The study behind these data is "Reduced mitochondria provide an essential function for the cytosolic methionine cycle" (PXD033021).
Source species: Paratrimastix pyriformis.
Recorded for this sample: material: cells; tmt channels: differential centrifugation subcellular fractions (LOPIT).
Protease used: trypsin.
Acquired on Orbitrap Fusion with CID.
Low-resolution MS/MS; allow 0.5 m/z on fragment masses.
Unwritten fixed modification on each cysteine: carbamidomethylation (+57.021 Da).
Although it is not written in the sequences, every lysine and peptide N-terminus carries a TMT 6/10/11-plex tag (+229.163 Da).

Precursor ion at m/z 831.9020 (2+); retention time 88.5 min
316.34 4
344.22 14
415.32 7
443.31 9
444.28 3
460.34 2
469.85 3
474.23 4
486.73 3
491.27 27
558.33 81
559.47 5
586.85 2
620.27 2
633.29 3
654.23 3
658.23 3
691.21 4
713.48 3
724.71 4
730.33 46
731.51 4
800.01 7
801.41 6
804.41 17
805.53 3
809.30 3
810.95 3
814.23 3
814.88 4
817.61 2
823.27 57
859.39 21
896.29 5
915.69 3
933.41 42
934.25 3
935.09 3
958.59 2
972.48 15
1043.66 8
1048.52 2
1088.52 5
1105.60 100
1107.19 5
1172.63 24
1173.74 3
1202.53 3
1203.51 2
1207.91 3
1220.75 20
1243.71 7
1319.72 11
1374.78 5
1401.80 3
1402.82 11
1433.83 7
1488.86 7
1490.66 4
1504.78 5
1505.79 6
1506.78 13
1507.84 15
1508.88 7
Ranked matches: {"NVDGDEIAEAMNR": "secure"}
Theoretical neutral mass: 1661.7882 Da
Error: +0.8 ppm
Bonds covered: 11 of 12
Species: Paratrimastix pyriformis
Order not fixed by the main ion series: N12-R13
Assignments: 316.34 is a1, 344.22 is b1, 415.32 is a2, 443.31 is b2, 444.28 is b2 isotope, 474.23 is y4-17, 491.27 is y4, 558.33 is b3, 559.47 is b3 isotope, 620.27 is y5, 713.48 is b5-17, 730.33 is b5, 731.51 is b5 isotope, 804.41 is y7, 805.53 is y7 isotope, 823.27 is parent-18(2+), 859.39 is b6, 933.41 is y8, 934.25 is y8 isotope, 972.48 is b7, 1043.66 is b8, 1048.52 is y9, 1088.52 is y10-17, 1105.60 is y10, 1172.63 is b9, 1173.74 is b9 isotope, 1202.53 is y11-18, 1243.71 is b10, 1319.72 is y12, 1374.78 is b11